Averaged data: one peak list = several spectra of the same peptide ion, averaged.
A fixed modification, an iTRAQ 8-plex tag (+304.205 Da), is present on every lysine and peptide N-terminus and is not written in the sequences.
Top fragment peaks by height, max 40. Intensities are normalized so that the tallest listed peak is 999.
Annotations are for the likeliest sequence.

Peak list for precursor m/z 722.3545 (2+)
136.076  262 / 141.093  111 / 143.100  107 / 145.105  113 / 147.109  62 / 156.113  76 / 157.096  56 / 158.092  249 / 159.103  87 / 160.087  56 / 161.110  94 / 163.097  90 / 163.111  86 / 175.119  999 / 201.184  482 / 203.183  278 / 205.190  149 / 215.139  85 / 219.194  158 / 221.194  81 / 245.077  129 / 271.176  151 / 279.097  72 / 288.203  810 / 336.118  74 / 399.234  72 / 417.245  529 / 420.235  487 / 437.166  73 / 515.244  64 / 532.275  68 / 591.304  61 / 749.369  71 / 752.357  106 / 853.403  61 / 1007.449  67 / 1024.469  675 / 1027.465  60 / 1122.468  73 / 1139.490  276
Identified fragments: 175.12 = y1, 288.20 = y2, 417.25 = y3, 532.28 = y4, 752.36 = y6, 853.40 = y7, 1024.47 = y9, 420.24 = b1, 591.30 = b3, 749.37 = b5, 1027.47 = b7, 158.09 = y1-NH3, 271.18 = y2-NH3, 399.23 = y3-H2O, 515.24 = y4-NH3, 1007.45 = y9-NH3, 245.08 = internal DE, 279.10 = internal YD, 336.12 = internal GYD, 437.17 = internal TGYD, 136.08 = imm(Y)
Interpretation: N[Deamidated]GNTGYDEIR 0.99
Calculated monoisotopic mass: 1442.6944 Da; Explained intensity: 67%; Source protein: Transketolase-1, chloroplastic (TKL-1, Q8RWV0); Organism: Arabidopsis thaliana; Residues the ladder does not order: G2-N3

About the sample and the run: Taxonomy: Arabidopsis thaliana. Fragmentation used: HCD.